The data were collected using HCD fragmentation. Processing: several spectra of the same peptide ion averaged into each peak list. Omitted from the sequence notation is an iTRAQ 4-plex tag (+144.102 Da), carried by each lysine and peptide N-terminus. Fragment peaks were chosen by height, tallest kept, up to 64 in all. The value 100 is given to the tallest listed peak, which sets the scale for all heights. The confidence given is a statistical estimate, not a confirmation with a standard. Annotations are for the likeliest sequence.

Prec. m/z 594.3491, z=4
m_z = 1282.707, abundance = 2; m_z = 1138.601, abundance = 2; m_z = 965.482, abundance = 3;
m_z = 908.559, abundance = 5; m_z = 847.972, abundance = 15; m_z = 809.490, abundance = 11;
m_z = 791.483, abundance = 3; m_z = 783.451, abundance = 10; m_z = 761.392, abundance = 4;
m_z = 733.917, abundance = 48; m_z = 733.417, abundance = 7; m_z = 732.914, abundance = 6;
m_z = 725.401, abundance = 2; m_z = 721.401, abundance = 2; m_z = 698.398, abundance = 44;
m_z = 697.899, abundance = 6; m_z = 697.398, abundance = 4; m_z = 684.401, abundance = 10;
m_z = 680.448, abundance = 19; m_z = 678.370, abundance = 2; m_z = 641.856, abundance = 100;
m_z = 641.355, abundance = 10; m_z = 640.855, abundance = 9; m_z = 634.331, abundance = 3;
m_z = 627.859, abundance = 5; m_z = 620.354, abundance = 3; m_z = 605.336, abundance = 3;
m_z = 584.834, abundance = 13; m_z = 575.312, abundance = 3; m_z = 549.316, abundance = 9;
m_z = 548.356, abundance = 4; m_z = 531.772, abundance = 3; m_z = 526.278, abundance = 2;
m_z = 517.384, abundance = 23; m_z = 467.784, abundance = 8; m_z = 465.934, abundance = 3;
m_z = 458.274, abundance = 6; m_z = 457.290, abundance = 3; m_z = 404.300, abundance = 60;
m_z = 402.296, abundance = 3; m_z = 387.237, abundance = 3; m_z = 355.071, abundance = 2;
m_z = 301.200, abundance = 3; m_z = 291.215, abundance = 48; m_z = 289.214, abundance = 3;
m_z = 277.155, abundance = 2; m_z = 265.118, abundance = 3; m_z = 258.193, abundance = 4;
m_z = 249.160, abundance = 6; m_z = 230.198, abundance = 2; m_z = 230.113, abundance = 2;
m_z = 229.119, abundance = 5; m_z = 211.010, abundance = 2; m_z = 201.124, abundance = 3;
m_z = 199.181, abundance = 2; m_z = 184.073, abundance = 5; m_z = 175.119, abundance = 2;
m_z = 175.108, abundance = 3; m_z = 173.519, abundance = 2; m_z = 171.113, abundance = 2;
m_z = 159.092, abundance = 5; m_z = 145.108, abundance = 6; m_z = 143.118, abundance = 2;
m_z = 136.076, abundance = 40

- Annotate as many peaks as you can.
  291.215 (y1+ +K), 404.300 (y2+ +L), 517.384 (y3+ +L), 680.448 (y4+ +Y), 809.490 (y5+ +E), 908.559 (y6+ +V), 258.193 (b1+ +I), 387.237 (b2+ +E), 458.274 (b3+ +A), 467.784 (b6++ +FGK), 549.316 (b7++ +Y), 584.834 (b8++ +A), 1282.707 (b9+ +N), 641.856 (b9++), 698.398 (b10++ +I), 733.917 (b11++ +A), 783.451 (b12++ +V), 847.972 (b13++ +E), 791.483 (y5-H2O+), 725.401 (b11-NH3++), 230.198 (a1+), 143.118 (int. AV-CO), 171.113 (int. AV), 201.124 (int. VE-CO), 229.119 (int. VE), 249.160 (int. YL-CO), 277.155 (int. YL), 136.076 (immonium Y), 145.108 (cleaved tag)

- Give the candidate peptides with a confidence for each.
  IEAFGKYANIAVEYLLK (99%)

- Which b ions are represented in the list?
  b1, b2, b3, b6, b7, b8, b9, b10, b11, b12 and b13.

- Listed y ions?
  y1, y2, y3, y4, y5 and y6.

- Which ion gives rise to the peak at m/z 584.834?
  The peak at m/z 584.834 comes from b8++, that is, the first 8 residues (IEAFGKYA), charge 2+.